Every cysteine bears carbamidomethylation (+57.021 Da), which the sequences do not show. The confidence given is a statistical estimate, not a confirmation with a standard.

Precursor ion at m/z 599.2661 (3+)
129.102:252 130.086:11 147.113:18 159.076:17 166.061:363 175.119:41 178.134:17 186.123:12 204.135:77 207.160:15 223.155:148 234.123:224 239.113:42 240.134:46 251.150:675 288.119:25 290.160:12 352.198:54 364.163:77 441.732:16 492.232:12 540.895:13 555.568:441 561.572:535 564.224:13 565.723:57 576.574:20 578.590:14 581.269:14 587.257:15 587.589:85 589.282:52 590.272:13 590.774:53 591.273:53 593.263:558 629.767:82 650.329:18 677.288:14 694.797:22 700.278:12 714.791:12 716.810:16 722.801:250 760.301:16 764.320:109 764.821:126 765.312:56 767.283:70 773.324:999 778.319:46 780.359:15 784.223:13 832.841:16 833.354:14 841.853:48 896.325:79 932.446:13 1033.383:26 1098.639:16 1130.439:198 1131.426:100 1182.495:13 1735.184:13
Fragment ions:
  129.102 y_1-H2O
  130.086 y_1-NH3
  147.113 y_1
  159.076 internal TG
  186.123 y_2-H2O
  204.135 y_2
  223.155 a_2
  239.113 internal HT
  251.150 b_2
  288.119 internal TGE
  352.198 b_3
  364.163 y_3
  441.732 b_8-H2O^2+
  561.572 y_14^3+
  565.723 y_9^2+
  593.263 prec-H2O^3+
  629.767 y_10^2+
  716.810 b_12^2+
  722.801 y_12^2+
  764.320 y_13-H2O^2+
  764.821 y_13-NH3^2+
  767.283 y_6
  773.324 y_13^2+
  832.841 y_14-H2O^2+
  841.853 y_14^2+
  896.325 y_7
  1033.383 y_8
  1130.439 y_9
Call: IHTGEKPHECNECGK 0.99
Modified residues: only the fixed ones
Formula: C72H114N24O26S2
Monoisotopic mass: 1794.7778 Da
Mass error: -0.7 ppm
Share of listed intensity explained: 71%
Protein match: Zinc finger protein with KRAB and SCAN domains 1 (ZKSCAN1, P17029)
Residues: 426-440
Species: Homo sapiens
Residues whose order the peaks leave open: G4-E5, C10-E12

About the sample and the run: The sample derives from Homo sapiens. Conditions of this sample: strain: U2OS; treatment: untreated; time: 0 h; extract: His10-SUMO-2 conjugate purification (denaturing). Proteolytic enzyme: trypsin. Fragmentation method: HCD.